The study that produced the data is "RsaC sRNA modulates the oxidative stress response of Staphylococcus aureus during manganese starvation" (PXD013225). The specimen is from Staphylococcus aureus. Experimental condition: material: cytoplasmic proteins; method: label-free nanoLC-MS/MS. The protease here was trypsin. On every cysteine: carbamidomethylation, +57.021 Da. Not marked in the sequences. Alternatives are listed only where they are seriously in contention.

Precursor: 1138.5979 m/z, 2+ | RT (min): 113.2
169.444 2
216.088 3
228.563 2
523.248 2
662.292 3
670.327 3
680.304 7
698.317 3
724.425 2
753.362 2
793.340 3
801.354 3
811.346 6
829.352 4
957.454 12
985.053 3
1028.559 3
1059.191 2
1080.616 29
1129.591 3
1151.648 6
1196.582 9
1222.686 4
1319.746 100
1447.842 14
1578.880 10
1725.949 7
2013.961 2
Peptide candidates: {"YGSGSVFMKPAAPGTGVIAGGPVR": "90%"}
Matched intensity: 88% | Bond coverage: 8 of 23 | Taxon: Staphylococcus aureus
Ion assignments: 1080.62 y12, 1151.65 y13, 1222.69 y14, 1319.75 y15, 1447.84 y16, 724.43 y16²⁺, 1578.88 y17, 1725.95 y18, 1028.56 y22²⁺, 698.32 b7, 829.35 b8, 957.45 b9, 1196.58 b12, 680.30 b7-H2O, 811.35 b8-H2O, 1129.59 parent-H2O²⁺